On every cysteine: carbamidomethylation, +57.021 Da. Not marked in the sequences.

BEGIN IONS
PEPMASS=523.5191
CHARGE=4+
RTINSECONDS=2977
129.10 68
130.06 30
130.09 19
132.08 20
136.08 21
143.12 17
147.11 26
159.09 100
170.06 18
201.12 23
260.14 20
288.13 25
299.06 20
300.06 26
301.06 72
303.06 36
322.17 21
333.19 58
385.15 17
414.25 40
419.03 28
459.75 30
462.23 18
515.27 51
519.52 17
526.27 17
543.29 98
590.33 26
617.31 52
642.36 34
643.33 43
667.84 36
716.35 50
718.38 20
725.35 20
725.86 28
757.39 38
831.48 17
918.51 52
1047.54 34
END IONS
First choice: KWVEVDTWESLQKEWK 0.99
Modifications: none
Molecular formula: C98H143N23O28
Calculated mass: 2090.0473 Da
Precursor error: +0.0 ppm
Matched intensity: 70%
Protein match: Nicotinamide/nicotinic acid mononucleotide adenylyltransferase 1 (NMNAT1, Q9HAN9)
Residues: 78-93
Organism: Homo sapiens
Measured neutral mass: 2090.047 Da
Stretches of unproven order: K1-V3
Matched peaks: 147.11 [y1+], 333.19 [y2+], 462.23 [y3+], 590.33 [y4+], 718.38 [y5+], 831.48 [y6+], 918.51 [y7+], 459.75 [y7++], 1047.54 [y8+], 617.31 [y9++], 667.84 [y10++], 725.35 [y11++], 414.25 [b3+], 543.29 [b4+], 642.36 [b5+], 757.39 [b6+], 129.10 [y1-H2O+], 130.09 [y1-NH3+], 515.27 [y8-H2O++], 716.35 [y11-H2O++], 526.27 [b4-NH3+], 201.12 [int. SL], 260.14 [int. TW-CO], 288.13 [int. TW], 159.09 [imm(W)]

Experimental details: Sampled organism(s): Homo sapiens. The spectra were recorded with HCD fragmentation.